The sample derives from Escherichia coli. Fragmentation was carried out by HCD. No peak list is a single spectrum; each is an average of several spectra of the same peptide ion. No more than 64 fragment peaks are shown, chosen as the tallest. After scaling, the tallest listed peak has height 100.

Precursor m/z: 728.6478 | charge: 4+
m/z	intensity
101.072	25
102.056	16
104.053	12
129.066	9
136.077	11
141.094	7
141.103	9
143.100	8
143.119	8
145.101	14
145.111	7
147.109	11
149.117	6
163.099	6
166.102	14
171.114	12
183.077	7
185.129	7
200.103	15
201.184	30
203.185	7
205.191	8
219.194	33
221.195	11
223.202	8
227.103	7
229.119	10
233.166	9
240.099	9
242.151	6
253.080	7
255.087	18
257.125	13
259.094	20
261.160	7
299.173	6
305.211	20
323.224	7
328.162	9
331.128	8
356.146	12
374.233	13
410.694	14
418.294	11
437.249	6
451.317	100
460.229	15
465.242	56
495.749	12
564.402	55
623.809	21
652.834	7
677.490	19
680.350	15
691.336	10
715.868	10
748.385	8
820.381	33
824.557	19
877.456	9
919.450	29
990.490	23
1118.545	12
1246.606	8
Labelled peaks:
m/z 451.32: y1
m/z 465.24: b1
m/z 564.40: y2
m/z 820.38: b4
m/z 919.45: b5
m/z 101.07: immonium Q
m/z 990.49: b6
m/z 305.21: whole tag
m/z 824.56: y4
m/z 677.49: y3
m/z 102.06: immonium E
m/z 1118.55: b7
m/z 356.15: int. PEE
m/z 691.34: b3
m/z 328.16: int. AQQ
m/z 1246.61: b8
m/z 331.13: int. AGSD
m/z 437.25: a1
m/z 299.17: int. VAQ
Peptide: (itraq8)-C(cam)PEEVAQQLAVEAGSDVFLLK(itraq8)
Estimated confidence: confident, 99%
Mods: an iTRAQ 8-plex tag on the N-terminus, carbamidomethylation on C1 and an iTRAQ 8-plex tag on K21
Intensity explained: 48%
Bond coverage: 11 of 20
Protein: HTH-type transcriptional regulator GgaR (ggaR, P0ACM5)
Order taken from the database: P2-E3, L9-V17